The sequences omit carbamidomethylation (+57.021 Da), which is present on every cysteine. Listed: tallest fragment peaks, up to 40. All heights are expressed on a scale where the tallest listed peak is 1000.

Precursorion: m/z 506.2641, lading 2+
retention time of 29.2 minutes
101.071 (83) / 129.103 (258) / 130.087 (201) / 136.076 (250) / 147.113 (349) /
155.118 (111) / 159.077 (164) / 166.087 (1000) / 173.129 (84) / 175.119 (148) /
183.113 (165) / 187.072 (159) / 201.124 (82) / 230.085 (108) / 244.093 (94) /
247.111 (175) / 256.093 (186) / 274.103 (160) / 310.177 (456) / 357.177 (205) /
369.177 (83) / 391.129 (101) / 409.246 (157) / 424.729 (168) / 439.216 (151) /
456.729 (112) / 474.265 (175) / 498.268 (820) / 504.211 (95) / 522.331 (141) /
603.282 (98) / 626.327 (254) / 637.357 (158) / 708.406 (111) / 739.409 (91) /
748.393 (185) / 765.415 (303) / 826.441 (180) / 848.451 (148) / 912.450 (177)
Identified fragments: 147.113 = y1; 310.177 = y2; 409.246 = y3; 522.331 = y4; 637.357 = y5; 765.415 = y6; 912.450 = y7; 456.729 = y7++; 247.111 = b2; 603.282 = b5; 129.103 = y1-H2O; 130.087 = y1-NH3; 748.393 = y6-NH3; 848.451 = y7-CH4SO; 424.729 = y7-CH4SO++; 183.113 = b2-CH4SO; 474.265 = precursor-CH4SO++; 357.177 = internal QDI; 391.129 = internal M(ox)QD; 504.211 = internal M(ox)QDI; 101.071 = imm Q; 136.076 = imm Y
Proposed peptides:
1. VM(ox)QDIVYK - 99%
Mods: oxidation on M2
Calculated mass: 1010.5107 Da
Backbone bonds with an ion: 7 of 7
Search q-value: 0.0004
Source protein: Polycomb group RING finger protein 1 (PCGF1, Q9BSM1)
Residues: 103-110
Protein's organism: Homo sapiens
Precursor neutral mass: 1010.514 Da
Order not shown by the fragments: none

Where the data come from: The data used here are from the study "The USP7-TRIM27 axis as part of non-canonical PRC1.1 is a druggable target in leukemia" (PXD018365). Organism(s): Homo sapiens. Recorded for this sample: strain: K562; genotype: expressing GFP-RING1B; treatment: vehicle (DMSO); extract: GFP-Trap pull-down. enzyme=trypsin. Spectra from Q Exactive, fragmentation method HCD.